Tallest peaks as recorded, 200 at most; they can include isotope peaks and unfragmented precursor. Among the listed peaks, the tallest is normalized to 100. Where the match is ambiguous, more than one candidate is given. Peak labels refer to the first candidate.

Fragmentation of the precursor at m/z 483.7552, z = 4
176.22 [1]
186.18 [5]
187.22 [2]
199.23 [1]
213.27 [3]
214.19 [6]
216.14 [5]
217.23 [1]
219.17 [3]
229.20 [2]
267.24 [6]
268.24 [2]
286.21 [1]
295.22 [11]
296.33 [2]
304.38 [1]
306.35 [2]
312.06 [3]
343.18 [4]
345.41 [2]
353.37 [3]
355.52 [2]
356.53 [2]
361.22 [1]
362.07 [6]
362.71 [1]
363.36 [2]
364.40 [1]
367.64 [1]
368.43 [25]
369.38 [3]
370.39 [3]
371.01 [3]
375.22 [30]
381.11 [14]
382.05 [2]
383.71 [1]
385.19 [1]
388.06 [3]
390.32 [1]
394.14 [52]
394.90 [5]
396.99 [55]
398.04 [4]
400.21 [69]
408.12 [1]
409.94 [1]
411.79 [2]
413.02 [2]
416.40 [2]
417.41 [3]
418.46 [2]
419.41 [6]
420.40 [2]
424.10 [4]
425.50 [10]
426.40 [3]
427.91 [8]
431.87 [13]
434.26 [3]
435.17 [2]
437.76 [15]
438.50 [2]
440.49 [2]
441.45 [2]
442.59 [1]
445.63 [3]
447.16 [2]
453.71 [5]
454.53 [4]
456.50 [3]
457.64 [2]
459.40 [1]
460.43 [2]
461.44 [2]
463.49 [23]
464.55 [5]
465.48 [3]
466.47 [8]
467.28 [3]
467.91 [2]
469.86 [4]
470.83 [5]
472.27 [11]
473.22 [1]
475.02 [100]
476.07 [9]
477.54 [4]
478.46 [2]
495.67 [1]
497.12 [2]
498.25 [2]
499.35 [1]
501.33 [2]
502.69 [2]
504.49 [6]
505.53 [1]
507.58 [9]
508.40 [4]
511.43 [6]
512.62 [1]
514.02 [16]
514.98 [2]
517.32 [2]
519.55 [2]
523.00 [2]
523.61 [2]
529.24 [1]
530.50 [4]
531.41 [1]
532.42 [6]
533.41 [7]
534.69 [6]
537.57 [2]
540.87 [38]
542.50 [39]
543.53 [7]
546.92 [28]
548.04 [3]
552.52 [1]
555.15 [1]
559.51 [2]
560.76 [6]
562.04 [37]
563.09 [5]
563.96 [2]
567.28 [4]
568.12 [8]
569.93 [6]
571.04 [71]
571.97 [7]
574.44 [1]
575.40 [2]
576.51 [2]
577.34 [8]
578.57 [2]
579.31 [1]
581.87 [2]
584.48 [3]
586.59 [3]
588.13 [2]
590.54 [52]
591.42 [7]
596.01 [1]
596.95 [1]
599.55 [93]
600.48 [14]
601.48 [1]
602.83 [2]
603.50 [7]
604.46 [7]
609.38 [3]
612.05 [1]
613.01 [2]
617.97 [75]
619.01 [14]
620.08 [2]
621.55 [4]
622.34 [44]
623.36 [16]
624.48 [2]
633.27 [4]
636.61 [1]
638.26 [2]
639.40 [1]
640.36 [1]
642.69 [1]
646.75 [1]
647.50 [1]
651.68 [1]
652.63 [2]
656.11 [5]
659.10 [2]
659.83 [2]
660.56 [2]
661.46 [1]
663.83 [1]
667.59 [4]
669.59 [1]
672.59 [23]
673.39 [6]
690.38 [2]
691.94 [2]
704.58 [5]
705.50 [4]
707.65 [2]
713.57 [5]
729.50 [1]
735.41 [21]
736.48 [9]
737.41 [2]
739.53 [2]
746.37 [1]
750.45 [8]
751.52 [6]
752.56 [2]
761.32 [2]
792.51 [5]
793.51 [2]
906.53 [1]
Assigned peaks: b2 = 295.22, b6++ = 368.43, y11+++ = 381.11, b3 = 394.14, y12+++ = 400.21, y7++ = 427.91, y13+++ = 437.76, y8++ = 463.49, y9++ or y15+++ = 514.02, y10++ = 542.50, y16+++ = 546.92, y11++ = 571.04, y17+++ or y12-H2O++ = 590.54, y12++ = 599.55, b5 = 622.34, b5 M+1 = 623.36, b6 = 735.41, b6 M+1 = 736.48, b7 = 792.51, b7 M+1 = 793.51
Rank 1: YMVIDLGGGTADISVHKR (very high)
Molecular formula: C84H138N24O26S
Precursor mass error: -0.9 ppm
Intensity explained: 41%
Bond coverage: 8 of 17
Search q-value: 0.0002

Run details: The sample analysed here came from Magallana gigas. Recorded for this sample: material: gill mitochondria; extract: phosphoprotein-enriched mitochondrial proteins. The enzyme used for digestion was trypsin. Fragment tolerance: 0.5 m/z.